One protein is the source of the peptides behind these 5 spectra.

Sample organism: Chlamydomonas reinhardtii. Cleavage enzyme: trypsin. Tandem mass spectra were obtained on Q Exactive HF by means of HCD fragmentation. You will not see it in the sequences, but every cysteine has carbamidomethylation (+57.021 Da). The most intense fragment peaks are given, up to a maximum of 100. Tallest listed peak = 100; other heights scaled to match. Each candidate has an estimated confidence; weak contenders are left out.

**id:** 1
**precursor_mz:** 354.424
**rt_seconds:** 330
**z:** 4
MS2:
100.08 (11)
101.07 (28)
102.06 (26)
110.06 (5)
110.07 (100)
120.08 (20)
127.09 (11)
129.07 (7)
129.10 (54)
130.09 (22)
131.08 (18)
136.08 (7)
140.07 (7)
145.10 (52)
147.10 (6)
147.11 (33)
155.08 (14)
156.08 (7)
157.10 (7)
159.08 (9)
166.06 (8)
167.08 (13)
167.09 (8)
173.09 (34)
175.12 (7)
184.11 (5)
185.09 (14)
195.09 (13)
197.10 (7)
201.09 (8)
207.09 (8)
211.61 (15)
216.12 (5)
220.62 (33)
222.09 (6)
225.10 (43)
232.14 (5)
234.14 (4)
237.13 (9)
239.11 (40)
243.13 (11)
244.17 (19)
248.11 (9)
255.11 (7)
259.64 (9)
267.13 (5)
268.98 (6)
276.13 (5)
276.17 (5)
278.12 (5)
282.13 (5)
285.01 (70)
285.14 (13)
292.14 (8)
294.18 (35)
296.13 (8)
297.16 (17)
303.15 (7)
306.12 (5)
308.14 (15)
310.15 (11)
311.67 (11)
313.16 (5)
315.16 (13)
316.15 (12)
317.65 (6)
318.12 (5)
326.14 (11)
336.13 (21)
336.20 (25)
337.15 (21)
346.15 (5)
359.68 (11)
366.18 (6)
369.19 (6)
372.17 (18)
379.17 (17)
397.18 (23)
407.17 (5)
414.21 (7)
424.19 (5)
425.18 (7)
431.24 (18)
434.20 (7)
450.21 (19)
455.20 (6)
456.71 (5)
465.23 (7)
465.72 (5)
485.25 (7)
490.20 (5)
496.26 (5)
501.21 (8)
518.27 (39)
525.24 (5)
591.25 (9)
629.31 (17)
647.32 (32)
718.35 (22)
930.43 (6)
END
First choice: ATHSAQTAESHFK
Confidence: high
Fragment ions: 147.11 y1, 294.18 y2, 431.24 y3, 216.12 y3++, 518.27 y4, 259.64 y4++, 647.32 y5, 718.35 y6, 359.68 y6++, 369.19 y10+++, 173.09 b2, 310.15 b3, 397.18 b4, 129.10 y1-H2O, 130.09 y1-NH3, 276.17 y2-H2O, 414.21 y3-NH3, 629.31 y5-H2O, 315.16 y5-H2O++, 930.43 y8-NH3, 465.23 y8-H2O++, 465.72 y8-NH3++, 155.08 b2-H2O, 292.14 b3-H2O, 379.17 b4-H2O, 450.21 b5-H2O, 145.10 a2, 308.14 int. THS-H2O, 326.14 int. THS, 372.17 int. SHF, 501.21 int. ESHF, 101.07 imm(Q), 102.06 imm(E), 110.07 imm(H), 120.08 imm(F)

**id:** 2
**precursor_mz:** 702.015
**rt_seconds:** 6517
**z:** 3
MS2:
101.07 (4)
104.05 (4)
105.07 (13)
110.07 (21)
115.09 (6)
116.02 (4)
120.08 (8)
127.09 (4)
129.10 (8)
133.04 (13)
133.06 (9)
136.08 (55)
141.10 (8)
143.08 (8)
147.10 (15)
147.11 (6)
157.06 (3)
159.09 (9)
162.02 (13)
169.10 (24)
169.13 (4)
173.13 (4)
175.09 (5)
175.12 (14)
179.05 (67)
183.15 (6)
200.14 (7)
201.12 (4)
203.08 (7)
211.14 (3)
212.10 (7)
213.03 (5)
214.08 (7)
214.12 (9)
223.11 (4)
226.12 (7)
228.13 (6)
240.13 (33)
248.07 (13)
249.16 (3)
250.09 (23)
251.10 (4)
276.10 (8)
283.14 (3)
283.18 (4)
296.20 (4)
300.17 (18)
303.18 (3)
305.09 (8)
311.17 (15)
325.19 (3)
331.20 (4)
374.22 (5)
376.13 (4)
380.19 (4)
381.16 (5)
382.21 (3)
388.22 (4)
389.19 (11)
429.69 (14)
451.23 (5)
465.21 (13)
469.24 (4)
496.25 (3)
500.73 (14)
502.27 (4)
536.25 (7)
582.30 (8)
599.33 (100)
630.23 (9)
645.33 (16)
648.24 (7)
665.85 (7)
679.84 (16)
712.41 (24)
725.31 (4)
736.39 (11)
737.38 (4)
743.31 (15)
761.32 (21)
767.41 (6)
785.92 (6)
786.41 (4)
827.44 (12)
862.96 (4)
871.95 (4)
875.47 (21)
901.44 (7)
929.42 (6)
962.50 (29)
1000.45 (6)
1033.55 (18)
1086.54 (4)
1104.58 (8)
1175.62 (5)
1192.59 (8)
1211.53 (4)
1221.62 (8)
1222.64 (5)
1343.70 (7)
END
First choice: SCGAGGSALPAAAASYLPQAQR
Confidence: high
Fragment ions: 175.12 y1, 303.18 y2, 374.22 y3, 502.27 y4, 599.33 y5, 300.17 y5++, 712.41 y6, 875.47 y7, 962.50 y8, 1033.55 y9, 1104.58 y10, 1175.62 y11, 1343.70 y13, 248.07 b2, 305.09 b3, 376.13 b4, 648.24 b8, 761.32 b9, 929.42 b11, 1000.45 b12, 582.30 y5-NH3, 827.44 y17-H2O++, 630.23 b8-H2O, 743.31 b9-H2O, 214.12 int. AAA, 240.13 int. PAA, 311.17 int. PAAA, 382.21 int. PAAAA, 469.24 int. PAAAAS, 101.07 imm(Q), 133.04 imm(C(cam)), 136.08 imm(Y)

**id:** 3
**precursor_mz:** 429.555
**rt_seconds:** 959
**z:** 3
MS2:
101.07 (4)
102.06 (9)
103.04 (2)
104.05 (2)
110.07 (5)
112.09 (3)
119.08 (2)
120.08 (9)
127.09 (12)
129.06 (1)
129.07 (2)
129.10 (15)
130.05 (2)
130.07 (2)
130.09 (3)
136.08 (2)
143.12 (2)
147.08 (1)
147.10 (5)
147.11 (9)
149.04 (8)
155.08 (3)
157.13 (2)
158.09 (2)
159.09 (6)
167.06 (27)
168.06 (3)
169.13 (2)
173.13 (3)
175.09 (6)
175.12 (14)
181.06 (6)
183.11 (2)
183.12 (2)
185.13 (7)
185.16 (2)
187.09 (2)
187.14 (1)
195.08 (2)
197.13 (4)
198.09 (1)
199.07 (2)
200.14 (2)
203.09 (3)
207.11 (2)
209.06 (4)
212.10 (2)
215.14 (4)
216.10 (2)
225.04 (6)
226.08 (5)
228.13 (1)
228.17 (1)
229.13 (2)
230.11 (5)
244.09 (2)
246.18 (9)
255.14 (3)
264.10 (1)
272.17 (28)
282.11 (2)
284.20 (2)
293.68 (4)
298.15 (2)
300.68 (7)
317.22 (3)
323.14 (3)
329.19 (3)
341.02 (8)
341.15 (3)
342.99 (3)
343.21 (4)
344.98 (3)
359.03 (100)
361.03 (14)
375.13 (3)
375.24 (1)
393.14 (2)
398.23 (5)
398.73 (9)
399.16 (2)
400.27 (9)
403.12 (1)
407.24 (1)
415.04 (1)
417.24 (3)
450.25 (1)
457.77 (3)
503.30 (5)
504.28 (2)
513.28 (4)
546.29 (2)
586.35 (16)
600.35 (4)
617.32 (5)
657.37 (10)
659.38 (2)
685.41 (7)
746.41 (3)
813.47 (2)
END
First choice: ENETQVWKPR
Confidence: high
Fragment ions: 175.12 y1, 272.17 y2, 400.27 y3, 586.35 y4, 293.68 y4++, 685.41 y5, 343.21 y5++, 813.47 y6, 407.24 y6++, 457.77 y7++, 244.09 b2, 158.09 y1-NH3, 255.14 y2-NH3, 398.73 y6-NH3++, 513.28 y8-H2O++, 226.08 b2-H2O, 102.06 a1, 216.10 a2, 101.07 imm(Q), 112.09 imm(R-NH3), 159.09 imm(W)

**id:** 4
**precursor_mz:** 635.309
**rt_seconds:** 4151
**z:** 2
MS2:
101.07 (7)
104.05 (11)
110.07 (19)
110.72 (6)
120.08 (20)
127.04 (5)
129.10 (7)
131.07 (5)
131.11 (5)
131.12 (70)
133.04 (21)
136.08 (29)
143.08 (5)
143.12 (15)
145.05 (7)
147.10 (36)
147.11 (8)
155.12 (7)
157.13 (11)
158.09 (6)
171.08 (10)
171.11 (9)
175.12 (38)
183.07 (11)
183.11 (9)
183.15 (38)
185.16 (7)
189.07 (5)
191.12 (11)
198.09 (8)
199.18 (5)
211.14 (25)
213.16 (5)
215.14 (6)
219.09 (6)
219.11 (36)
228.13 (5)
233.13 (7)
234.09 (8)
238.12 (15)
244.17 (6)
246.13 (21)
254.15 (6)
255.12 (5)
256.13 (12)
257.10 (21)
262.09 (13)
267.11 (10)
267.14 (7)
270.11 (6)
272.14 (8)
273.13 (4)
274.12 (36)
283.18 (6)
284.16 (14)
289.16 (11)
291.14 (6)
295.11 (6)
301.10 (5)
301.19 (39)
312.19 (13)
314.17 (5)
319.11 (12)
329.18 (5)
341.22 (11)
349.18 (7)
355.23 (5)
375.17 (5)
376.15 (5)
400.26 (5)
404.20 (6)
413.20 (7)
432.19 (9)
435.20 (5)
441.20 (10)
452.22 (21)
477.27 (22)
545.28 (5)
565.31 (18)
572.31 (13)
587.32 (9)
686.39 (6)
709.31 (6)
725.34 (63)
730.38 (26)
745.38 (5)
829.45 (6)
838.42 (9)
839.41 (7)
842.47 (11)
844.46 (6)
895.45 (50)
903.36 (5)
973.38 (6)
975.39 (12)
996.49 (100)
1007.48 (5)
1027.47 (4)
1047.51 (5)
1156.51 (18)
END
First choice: ICTGICLYNR
Confidence: high
Fragment ions: 175.12 y1, 289.16 y2, 452.22 y3, 565.31 y4, 725.34 y5, 838.42 y6, 895.45 y7, 996.49 y8, 1156.51 y9, 274.12 b2, 375.17 b3, 432.19 b4, 545.28 b5, 158.09 y1-NH3, 272.14 y2-NH3, 435.20 y3-NH3, 246.13 a2, 404.20 a4, 301.10 int. CTG-H2O, 319.11 int. CTG, 133.04 imm(C(cam)), 136.08 imm(Y)

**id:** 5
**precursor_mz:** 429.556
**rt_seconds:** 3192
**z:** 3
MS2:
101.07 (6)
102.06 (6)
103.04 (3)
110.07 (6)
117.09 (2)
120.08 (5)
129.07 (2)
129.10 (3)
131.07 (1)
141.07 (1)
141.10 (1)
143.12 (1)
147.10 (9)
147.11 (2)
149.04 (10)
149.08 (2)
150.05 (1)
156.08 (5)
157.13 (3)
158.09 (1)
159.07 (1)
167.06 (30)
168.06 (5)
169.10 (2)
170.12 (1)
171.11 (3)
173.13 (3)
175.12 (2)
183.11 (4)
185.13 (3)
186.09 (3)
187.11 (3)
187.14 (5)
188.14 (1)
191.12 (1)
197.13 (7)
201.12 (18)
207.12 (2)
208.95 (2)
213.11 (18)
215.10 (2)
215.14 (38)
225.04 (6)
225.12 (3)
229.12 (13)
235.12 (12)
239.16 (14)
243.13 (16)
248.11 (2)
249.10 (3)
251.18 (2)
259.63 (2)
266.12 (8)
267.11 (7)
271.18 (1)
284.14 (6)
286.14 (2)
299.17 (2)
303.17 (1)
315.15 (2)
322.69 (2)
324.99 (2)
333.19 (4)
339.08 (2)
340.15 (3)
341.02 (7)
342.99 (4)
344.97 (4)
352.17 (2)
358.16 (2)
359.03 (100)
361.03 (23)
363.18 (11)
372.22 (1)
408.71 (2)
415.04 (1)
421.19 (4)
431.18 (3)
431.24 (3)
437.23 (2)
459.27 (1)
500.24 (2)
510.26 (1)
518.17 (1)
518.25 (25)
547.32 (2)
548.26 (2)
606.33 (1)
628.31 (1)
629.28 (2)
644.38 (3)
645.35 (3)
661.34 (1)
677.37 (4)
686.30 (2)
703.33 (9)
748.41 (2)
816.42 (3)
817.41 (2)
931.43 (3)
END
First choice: LELDLGQPHQH
Confidence: high
Fragment ions: 156.08 y1, 284.14 y2, 421.19 y3, 518.25 y4, 259.63 y4++, 703.33 y6, 352.17 y6++, 816.42 y7, 408.71 y7++, 931.43 y8, 243.13 b2, 266.12 y2-H2O, 267.11 y2-NH3, 500.24 y4-H2O, 629.28 y5-NH3, 315.15 y5-NH3++, 686.30 y6-NH3, 225.12 b2-H2O, 215.14 a2, 286.14 int. DLG, 299.17 int. LGQ, 340.15 int. ELD-H2O, 358.16 int. ELD, 363.18 int. QPH, 101.07 imm(Q), 102.06 imm(E), 110.07 imm(H)

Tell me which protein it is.
Cilia- and flagella-associated protein 206 (CHLRE_04g230340v5, A0A2K3DUY6).

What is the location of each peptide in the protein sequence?
ICTGICLYNR (174-183), SCGAGGSALPAAAASYLPQAQR (184-205), ATHSAQTAESHFK (621-633), ENETQVWKPR (635-644), LELDLGQPHQH (681-691).

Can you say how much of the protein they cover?
10% of the protein: 66 of 691 residues.